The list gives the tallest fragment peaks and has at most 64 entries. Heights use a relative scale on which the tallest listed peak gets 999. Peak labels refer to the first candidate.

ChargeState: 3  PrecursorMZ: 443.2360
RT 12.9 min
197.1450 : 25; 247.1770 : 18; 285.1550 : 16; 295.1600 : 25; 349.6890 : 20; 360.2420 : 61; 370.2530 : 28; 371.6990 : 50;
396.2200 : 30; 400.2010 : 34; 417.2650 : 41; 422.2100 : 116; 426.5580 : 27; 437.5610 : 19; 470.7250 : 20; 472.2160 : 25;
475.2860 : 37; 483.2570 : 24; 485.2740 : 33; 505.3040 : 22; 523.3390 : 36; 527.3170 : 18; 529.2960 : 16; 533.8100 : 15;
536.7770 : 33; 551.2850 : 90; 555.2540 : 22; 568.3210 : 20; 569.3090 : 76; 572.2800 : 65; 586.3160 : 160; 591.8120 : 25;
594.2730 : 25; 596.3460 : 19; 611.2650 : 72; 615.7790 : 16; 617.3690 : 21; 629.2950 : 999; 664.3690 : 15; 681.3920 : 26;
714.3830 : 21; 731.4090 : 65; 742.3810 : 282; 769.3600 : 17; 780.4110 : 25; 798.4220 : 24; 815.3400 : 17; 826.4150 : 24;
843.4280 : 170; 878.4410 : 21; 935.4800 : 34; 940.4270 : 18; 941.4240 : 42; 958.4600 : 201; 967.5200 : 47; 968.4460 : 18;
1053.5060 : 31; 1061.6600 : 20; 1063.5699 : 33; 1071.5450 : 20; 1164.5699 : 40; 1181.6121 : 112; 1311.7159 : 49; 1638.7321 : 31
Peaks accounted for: 285.1550: b5-NH3²⁺, 360.2420: y3, 371.6990: y7²⁺, 437.5610: precursor-NH3³⁺, 470.7250: y9-H2O²⁺, 485.2740: b4, 555.2540: y5-NH3, 572.2800: y5, 586.3160: b5, 629.2950: y6, 681.3920: b6-H2O, 742.3810: y7, 826.4150: y8-NH3, 843.4280: y8, 941.4240: y9-NH3, 958.4600: y9, 1071.5450: y10, 1181.6121: y11-H2O
Suggested sequence: KQLDTLGN[Ammonia-loss]DKGR
Conf.: medium, 70%
Runners-up: -

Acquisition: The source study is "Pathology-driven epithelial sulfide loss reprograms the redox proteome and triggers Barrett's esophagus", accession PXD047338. The sample originates from Homo sapiens. Enzyme used for proteolysis: trypsin. The instrument was timsTOF Pro 2.